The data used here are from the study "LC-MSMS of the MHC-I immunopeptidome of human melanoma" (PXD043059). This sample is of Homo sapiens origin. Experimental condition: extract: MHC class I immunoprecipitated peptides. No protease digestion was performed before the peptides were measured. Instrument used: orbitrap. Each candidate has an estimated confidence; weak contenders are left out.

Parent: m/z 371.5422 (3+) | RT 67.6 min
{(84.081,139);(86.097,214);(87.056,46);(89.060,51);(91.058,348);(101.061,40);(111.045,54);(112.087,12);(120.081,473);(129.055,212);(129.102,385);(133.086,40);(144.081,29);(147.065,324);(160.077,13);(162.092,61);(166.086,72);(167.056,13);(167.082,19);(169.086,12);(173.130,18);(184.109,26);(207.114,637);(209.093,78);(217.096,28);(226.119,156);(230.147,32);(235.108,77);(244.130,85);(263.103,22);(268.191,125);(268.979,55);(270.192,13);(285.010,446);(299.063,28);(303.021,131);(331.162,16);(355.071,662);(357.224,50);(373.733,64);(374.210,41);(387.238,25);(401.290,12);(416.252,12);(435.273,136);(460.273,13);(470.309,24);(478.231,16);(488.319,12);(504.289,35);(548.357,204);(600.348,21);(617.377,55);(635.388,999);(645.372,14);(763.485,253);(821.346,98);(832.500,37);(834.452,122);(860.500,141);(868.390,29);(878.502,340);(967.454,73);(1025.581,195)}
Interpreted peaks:
166.09	y1
435.27	y3
548.36	y4
635.39	y5
763.49	y6
1025.58	y8
235.11	b2
478.23	b4
834.45	b7
617.38	y5-H2O
373.73	y6-NH3++
860.50	y7-H2O
504.29	y8-H2O++
217.10	b2-H2O
331.16	b6-NH3++
207.11	a2
244.13	internal-DK
263.10	internal-FD
270.19	internal-IR
357.22	internal-SIR
470.31	internal-SIRI
84.08	imm K-NH3
86.10	imm L/I
112.09	imm R-NH3
120.08	imm F
Shortlist:
  SFDKSIRIF [near certain]
Molecular formula: C52H81N13O14 | Error: +2.0 ppm | Intensity explained: 50% | Cleavages seen: 8 of 8 | From protein: DDB1- and CUL4-associated factor 13 (DCAF13, Q9NV06) | Organism: Homo sapiens | Precursor neutral mass: 1111.605 Da | Residues whose order the peaks leave open: none